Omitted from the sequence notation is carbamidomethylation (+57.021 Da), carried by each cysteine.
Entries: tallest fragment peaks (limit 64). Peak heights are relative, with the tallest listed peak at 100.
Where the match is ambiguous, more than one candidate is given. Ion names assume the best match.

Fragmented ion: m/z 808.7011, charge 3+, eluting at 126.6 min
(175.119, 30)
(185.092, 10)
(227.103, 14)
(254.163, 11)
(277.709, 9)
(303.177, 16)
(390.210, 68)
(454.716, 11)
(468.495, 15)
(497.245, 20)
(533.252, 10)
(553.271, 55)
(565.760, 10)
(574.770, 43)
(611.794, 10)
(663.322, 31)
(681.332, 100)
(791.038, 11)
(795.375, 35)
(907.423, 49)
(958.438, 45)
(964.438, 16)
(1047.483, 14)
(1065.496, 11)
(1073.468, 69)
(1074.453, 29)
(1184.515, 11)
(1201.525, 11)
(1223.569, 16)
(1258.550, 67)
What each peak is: b7 = 681.332 | y8 = 1073.468 | y3 = 390.210 | y10 = 1258.550 | y4 = 553.271 | b9 = 907.423 | y7 = 958.438 | b12-H2O^2 = 574.770 | y6 = 795.375 | b7-H2O = 663.322 | y1 = 175.119 | b5 = 497.245 | y2 = 303.177 | b13 = 1223.569 | b10 = 964.438 | b11-H2O = 1047.483 | int. EP = 227.103 | b11 = 1065.496 | y9 = 1201.525 | b2 = 254.163 | int. PS = 185.092 | b11^2 = 533.252
First choice: RPGGEPSPEGTTGQS(fo)YNQYSQR
Confidence in the match: 90%
Also possible: none in contention
Modifications: formylation on S15; Chemical formula: C100H150N32O39; Precursor error: +3.2 ppm; Explained intensity: 88%; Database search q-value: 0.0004; Source protein: Fibronectin (FN1, P02751); Organism: Homo sapiens; Order taken from the database: R1-P2, G3-E5, P6-S7, P8-E9, N17-Q18

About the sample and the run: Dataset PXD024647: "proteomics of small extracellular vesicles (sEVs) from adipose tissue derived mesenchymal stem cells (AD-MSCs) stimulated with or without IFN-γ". Material from Homo sapiens was analysed. Experimental condition: strain: adipose tissue-derived mesenchymal stem cells (passage 4); material: small extracellular vesicles from culture supernatant; treatment: interferon gamma pre-conditioning; medium: serum-free advanced DMEM with GlutaMAX; time: 48 h conditioning; extract: ultracentrifugation-enriched small extracellular vesicles, tryptic digest. Protein cleavage by trypsin. The instrument used was Q Exactive HF.